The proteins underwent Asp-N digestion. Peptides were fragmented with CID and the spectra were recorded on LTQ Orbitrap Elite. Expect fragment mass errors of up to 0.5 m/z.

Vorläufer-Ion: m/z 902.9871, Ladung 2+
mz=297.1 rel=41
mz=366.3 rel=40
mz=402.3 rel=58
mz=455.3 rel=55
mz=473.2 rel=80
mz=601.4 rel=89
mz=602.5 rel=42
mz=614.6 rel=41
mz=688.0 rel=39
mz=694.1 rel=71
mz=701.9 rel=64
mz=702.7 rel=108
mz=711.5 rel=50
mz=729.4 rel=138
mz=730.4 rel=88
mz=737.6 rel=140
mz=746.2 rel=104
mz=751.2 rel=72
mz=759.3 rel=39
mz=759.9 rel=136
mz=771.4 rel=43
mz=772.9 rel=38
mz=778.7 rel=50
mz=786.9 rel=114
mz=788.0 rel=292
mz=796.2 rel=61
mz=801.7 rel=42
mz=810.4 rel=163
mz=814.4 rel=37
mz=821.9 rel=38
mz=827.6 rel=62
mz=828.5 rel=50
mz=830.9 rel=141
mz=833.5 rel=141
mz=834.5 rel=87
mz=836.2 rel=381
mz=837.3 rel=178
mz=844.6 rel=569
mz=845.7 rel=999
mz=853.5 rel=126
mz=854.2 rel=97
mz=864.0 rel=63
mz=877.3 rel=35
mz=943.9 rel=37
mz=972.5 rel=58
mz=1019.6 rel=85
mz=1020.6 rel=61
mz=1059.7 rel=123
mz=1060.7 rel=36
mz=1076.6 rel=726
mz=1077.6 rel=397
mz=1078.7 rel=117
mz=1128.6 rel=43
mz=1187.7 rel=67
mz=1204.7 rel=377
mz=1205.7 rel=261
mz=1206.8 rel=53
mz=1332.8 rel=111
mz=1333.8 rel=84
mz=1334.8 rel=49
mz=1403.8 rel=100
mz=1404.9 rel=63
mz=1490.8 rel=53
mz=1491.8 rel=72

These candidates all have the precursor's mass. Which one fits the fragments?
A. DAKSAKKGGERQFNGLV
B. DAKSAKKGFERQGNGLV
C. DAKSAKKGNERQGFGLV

A
In terms of matched b and y ions, the counts are 21 for A, 19 for B and 19 for C.

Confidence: 0.99
Marked peaks: 833.5 (y7); 1019.6 (y9 +GE); 1076.6 (y10 +G); 1204.7 (y11 +K); 1332.8 (y12 +K); 1403.8 (y13 +A); 1490.8 (y14 +S); 746.2 (y14²⁺); 810.4 (y15²⁺ +K); 845.7 (y16²⁺ +A); 473.2 (b5); 601.4 (b6 +K); 729.4 (b7 +K); 972.5 (b10 +GGE); 1128.6 (b11 +R); 788.0 (b15²⁺); 844.6 (b16²⁺ +L); 1187.7 (y11-NH3); 297.1 (b3-H2O); 455.3 (b5-H2O); 711.5 (b7-H2O); 702.7 (y13²⁺ or b13²⁺); 602.5 (b6+i); 834.5 (y7+i); 1020.6 (y9+i); 1077.6 (y10+i); 1205.7 (y11+i); 1333.8 (y12+i); 1404.9 (y13+i)